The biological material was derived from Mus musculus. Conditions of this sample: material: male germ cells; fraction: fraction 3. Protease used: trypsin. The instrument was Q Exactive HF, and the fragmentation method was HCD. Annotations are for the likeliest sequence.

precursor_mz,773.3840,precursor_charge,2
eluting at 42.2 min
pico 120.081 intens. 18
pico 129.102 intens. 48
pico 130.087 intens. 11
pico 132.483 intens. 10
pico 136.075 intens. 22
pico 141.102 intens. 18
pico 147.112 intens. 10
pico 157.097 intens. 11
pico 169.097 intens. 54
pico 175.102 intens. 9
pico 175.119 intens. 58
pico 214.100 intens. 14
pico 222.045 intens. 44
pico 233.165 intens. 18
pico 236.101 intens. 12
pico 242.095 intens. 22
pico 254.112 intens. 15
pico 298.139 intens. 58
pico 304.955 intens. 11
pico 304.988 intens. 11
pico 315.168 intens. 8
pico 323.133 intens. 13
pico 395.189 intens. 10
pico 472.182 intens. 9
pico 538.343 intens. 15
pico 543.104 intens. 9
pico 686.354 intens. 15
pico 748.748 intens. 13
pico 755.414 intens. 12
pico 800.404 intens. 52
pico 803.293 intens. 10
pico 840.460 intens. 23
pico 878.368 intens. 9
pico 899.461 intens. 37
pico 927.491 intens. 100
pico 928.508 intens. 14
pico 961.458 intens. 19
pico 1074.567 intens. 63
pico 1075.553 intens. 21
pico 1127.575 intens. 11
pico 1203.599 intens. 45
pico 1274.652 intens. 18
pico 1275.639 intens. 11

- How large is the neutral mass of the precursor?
  1544.753 Da, found by subtracting 1.00728 from the m/z and multiplying the difference by 2.

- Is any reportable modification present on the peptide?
  No modification to report.

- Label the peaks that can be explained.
  175.119 y1 +R; 538.343 y4 +HLL; 840.460 y7 +SSQ; 927.491 y8 +S; 1074.567 y9 +F; 1203.599 y10 +E; 1274.652 y11 +A; 686.354 y12++ +P; 254.112 b3-H2O; 298.139 int. PAE; 120.081 immonium F

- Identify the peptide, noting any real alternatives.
  SSPAEFSSSQHLLR
Confidence: 0.99
Lower-ranked matches: n/a

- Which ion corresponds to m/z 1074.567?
  Ion y9 is the peak at m/z 1074.567: the last 9 residues (FSSSQHLLR), charge 1+.

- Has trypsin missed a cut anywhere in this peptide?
  None were missed.